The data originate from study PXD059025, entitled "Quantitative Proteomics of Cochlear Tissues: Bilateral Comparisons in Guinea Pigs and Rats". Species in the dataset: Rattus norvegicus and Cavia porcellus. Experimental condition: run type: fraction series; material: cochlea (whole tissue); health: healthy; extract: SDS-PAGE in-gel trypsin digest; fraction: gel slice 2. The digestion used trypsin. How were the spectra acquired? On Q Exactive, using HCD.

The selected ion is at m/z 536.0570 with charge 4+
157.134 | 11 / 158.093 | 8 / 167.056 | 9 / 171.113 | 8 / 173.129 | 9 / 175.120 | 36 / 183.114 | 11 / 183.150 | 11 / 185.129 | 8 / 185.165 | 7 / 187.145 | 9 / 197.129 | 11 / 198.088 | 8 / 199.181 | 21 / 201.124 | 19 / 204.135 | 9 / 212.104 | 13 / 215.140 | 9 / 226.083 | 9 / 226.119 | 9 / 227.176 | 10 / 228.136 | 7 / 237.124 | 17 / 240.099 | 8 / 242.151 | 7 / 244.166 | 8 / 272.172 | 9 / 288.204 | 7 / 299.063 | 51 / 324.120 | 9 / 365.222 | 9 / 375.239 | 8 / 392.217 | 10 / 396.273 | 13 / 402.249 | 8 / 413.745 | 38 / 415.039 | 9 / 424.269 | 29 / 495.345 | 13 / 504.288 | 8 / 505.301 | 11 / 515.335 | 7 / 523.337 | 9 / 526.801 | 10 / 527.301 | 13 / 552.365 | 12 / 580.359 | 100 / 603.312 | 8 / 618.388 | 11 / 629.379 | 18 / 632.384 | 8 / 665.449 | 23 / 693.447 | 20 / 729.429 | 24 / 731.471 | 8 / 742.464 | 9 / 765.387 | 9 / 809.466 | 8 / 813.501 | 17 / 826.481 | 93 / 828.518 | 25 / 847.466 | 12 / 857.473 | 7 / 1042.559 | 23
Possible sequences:
1. RVPAVGIAATYSEPPKETVR (prob. 0.99)
Mods: none
Chemical formula: C95H157N27O29
Precursor error: +16.2 ppm
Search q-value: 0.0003
Precursor neutral mass: 2140.199 Da
Annotation:
175.12  y1 +R
375.24  y3 +TV
729.43  y6 +PKE
365.22  y6^2+
826.48  y7 +P
413.75  y7^2+
1042.56  y9 +SE
603.31  y10^2+ +Y
424.27  b4
523.34  b5 +V
580.36  b6 +G
693.45  b7 +I
158.09  y1-NH3
396.27  a4
495.35  a5
552.37  a6
665.45  a7
157.13  internal-IA-CO
171.11  internal-AV
173.13  internal-TV-CO
183.11  internal-TV-H2O
185.13  internal-IA
197.13  internal-VP
201.12  internal-TV
228.14  internal-AVG
242.15  internal-GIA